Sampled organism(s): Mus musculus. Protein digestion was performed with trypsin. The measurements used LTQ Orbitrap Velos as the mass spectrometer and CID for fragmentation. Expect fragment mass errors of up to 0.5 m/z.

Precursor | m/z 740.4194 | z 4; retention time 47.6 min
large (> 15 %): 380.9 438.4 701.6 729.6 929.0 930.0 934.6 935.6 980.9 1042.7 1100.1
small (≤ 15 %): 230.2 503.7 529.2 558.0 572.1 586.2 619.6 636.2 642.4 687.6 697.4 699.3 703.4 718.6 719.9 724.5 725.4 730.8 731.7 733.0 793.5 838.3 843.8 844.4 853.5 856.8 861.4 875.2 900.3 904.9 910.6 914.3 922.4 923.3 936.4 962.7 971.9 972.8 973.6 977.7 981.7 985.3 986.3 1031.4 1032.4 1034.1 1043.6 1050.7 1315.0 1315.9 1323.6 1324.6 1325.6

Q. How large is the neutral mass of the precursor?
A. 2957.648 Da, obtained as 4 × (m/z − 1.00728).

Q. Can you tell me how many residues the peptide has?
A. 19 amino acid residues.

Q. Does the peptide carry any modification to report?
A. Yes. On the peptide: a TMT 6/10/11-plex tag on the N-terminus, a TMT 6/10/11-plex tag on K5 and a TMT 6/10/11-plex tag on K17.

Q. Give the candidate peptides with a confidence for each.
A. [TMT6plex]-FTGIK[TMT6plex]HEWQVNGLDDIK[TMT6plex]DR 99%

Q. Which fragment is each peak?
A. 380.9 -> y(4)++; 438.4 -> y(5)++ +D; 687.6 -> y(10)++; 844.4 -> y(12)++ +WQ; 636.2 -> b(7)++; 729.6 -> b(8)++ +W; 793.5 -> b(9)++ +Q; 985.3 -> b(13)++; 1042.7 -> b(14)++ +D; 1100.1 -> b(15)++ +D; 973.6 -> y(6)-NH3; 929.0 -> b(12)++ or b(18)+++